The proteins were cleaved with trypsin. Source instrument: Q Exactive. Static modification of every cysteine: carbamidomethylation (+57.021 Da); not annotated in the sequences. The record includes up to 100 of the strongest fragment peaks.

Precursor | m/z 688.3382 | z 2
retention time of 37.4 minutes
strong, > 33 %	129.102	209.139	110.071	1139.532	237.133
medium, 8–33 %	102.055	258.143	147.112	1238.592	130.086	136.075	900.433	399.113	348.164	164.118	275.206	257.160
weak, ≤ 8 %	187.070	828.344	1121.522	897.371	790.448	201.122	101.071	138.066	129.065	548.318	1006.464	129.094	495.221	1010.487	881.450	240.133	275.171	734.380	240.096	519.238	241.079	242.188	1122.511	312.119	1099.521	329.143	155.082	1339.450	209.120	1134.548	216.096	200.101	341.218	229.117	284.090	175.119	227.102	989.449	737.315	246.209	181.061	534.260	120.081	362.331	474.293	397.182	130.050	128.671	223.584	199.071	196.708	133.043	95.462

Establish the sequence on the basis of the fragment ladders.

The precursor is at m/z 688.3382, its charge is 2+, and its neutral mass is 1374.662 Da.

Series: y; read from: C-terminus; start: water plus a proton (19.018):
y1 147.112: +128.094 = K
y2 275.206: +128.094 = K
y4 548.318: +273.112 = tentatively C(+57.02) + L/I, or S + W, order unknown
y 734.380: +186.062 = tentatively W, or A + D, or E + G, order unknown
y 881.450: +147.070 = F
y 1010.487: +129.037 = E
y 1139.532: +129.045 = E
y 1238.592: +99.060 = V
Whole peptide (MH+) minus the last y ion: 137.08 = H

b series, N-terminal residue first, counted from a proton (1.007):
b2 237.133: +236.126 = tentatively H + V, order unknown
b4 495.221: +258.088 = a gap consistent with E + E
b 828.344: +333.123 = tentatively M(+15.99) + W, order unknown

Together the steps give HVEEF(186.062 Da)(273.112 Da)KK, with each open stretch written as its mass.

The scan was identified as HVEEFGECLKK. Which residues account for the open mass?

- GE: calculated 186.064, observed 186.062
- C[+57.0215]L: calculated 273.115, observed 273.112
Total: 1374.660 Da calculated, 1374.662 Da from the precursor.

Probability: 99%
Peak annotations:
ion	m/z
immonium E	102.055
immonium H	110.071
immonium F	120.081
y_1-H2O	129.102
y_1-NH3	130.086
immonium C(cam)	133.043
y_1	147.112
internal-GE	187.070
internal-VE-CO	201.122
a_2	209.139
internal-VE	229.117
b_2	237.133
y_2	275.206
b_3-H2O	348.164
b_4	495.221
y_4	548.318
y_6	734.380
b_7	828.344
y_7	881.450
y_8	1010.487
y_9-H2O	1121.522
y_9-NH3	1122.511
y_9	1139.532
y_10	1238.592